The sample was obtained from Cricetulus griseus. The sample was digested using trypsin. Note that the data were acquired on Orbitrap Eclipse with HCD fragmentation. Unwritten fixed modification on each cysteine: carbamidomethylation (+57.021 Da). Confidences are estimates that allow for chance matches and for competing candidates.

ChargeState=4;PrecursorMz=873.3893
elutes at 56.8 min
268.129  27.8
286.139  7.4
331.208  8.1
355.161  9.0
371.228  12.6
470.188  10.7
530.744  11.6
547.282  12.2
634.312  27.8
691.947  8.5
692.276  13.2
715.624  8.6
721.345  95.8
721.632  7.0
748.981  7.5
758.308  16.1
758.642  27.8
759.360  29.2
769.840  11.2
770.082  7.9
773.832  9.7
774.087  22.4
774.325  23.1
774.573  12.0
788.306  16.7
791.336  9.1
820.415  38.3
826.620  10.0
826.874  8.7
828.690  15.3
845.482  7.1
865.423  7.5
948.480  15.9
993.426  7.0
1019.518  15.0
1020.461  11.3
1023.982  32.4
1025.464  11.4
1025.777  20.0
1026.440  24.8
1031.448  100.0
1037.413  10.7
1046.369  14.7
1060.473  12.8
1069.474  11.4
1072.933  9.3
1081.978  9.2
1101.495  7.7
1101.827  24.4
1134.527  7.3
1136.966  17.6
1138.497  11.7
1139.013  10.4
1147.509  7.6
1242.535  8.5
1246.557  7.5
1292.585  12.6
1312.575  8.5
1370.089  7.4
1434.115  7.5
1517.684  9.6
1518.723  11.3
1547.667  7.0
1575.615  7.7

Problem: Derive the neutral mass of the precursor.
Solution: It comes to 3489.528 Da, via (m/z − 1.00728) × 4.

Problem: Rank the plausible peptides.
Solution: STPLPQEDMSENDPTHGHPQSADAQVSSSEGVR (prob. 99%)

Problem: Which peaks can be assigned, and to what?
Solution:
1031.448: y29(3+)
721.345: y7
820.415: y8
1023.982: y20(2+)
759.360: y15(2+)
268.129: b3-18
634.312: y6
1101.827: y31(3+) 13C
948.480: y9
1019.518: y10
1292.585: y13
547.282: y5
1138.497: y22(2+)
470.188: int PQED
355.161: int PQE
331.208: y3
1101.495: y31(3+)
1434.115: y27(2+)
1246.557: y24(2+)
286.139: b3
1134.527: y11

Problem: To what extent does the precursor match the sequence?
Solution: The m/z should be 873.3907 in theory, so the error is -1.7 ppm.

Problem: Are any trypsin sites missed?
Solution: There are none.

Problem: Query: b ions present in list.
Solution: b3.